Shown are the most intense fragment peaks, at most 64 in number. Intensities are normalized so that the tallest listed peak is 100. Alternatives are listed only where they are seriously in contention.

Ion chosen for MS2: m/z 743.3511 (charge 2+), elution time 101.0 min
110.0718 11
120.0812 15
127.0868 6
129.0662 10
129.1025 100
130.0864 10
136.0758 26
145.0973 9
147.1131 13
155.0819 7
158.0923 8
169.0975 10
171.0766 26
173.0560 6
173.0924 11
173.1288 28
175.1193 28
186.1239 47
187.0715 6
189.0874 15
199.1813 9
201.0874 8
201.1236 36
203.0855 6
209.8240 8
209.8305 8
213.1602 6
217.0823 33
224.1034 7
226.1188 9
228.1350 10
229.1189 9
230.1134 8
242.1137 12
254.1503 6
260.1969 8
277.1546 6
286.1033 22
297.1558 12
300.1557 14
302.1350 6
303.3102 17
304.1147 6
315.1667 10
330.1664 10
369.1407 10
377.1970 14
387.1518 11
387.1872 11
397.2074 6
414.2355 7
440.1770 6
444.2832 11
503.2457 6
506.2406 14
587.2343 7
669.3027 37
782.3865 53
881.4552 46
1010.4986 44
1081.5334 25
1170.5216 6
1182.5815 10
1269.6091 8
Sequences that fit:
  TDSTAEVIYEAMR [0.99]
Precursor error: +4.0 ppm | Intensity explained: 52% | Bonds covered: 10 of 12 | From protein: DCC-interacting protein 13-beta (Appl2, Q8K3G9) | Protein positions: 504-516 | Order taken from the database: T1-D2, A11-M12
Labelled peaks:
ion	m/z
imm. Y	136.0758
internal-TA-CO	145.0973
internal-TA-H2O	155.0819
y1-NH3	158.0923
internal-TA	173.0924
y1	175.1193
a2	189.0874
internal-AE	201.0874
internal-EV-CO	201.1236
internal-AM	203.0855
internal-VI	213.1602
b2	217.0823
internal-EV	229.1189
internal-IY	277.1546
b3-H2O	286.1033
internal-AEV	300.1557
internal-TAE	302.1350
b3	304.1147
y3	377.1970
b4-H2O	387.1518
y4	506.2406
b6-H2O	587.2343
y5	669.3027
y6	782.3865
y7	881.4552
y8	1010.4986
y9	1081.5334
y10	1182.5815
y11	1269.6091

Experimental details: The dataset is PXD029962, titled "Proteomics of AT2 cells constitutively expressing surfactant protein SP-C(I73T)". The sample under study is from Mus musculus. Sample details: strain: C57BL/6J; material: isolated lung alveolar type 2 cells; genotype: Sftpc I73T knock-in with Emc3 deletion in AT2 cells (I73T/CreERT;Emc3 flox/flox). Cleaved with trypsin. Acquired on Q Exactive HF with HCD.